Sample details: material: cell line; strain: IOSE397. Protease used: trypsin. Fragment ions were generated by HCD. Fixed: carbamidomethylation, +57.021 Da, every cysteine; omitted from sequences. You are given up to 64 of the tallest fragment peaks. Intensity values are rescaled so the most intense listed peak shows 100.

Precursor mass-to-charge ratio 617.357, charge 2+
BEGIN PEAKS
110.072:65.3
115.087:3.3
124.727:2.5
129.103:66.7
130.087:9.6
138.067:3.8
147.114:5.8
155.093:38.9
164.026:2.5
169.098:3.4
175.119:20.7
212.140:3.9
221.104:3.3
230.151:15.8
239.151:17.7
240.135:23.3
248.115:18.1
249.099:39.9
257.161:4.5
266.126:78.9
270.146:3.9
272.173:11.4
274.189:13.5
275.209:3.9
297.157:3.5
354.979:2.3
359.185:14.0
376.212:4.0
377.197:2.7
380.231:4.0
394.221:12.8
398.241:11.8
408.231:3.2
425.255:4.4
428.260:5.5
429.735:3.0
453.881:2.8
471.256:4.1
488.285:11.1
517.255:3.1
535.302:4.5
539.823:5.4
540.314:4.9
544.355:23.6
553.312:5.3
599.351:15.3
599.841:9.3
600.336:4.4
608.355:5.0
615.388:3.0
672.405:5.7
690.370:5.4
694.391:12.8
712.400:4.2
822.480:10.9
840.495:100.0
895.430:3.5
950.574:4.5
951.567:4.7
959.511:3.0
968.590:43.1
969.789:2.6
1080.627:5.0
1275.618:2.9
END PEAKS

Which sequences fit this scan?
HQKPAGAPATKK, confident, 99%

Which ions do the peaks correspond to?
110.072 is Imm-H; 129.103 is y1-H2O; 130.087 is y1-NH3; 147.114 is y1; 169.098 is internal PA; 212.140 is internal TK-H2O; 230.151 is internal TK; 240.135 is internal APA; 248.115 is b2-H2O; 249.099 is b2-NH3; 257.161 is internal QK; 266.126 is b2; 270.146 is internal PAT; 275.209 is y2; 297.157 is internal PAGA; 376.212 is b3-H2O; 377.197 is b3-NH3; 394.221 is b3; 398.241 is internal PATK; 425.255 is internal QKPA; 429.735 is b9^2; 471.256 is b10-H2O^2; 535.302 is b11-H2O^2; 539.823 is y11-H2O^2; 540.314 is y11-NH3^2; 544.355 is y5; 608.355 is precursor-H2O^2; 615.388 is y6; 672.405 is y7; 690.370 is b7; 822.480 is y9-H2O; 840.495 is y9; 950.574 is y10-H2O; 951.567 is y10-NH3; 959.511 is b10; 968.590 is y10

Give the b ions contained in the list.
b2, b3, b7, b9 and b10.

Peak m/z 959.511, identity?
The ion at m/z 959.511 is b10, corresponding to the first 10 residues (HQKPAGAPAT), charge 1+.

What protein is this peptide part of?
Signal recognition particle subunit SRP72 (SRP72, O76094), residues 646 to 657.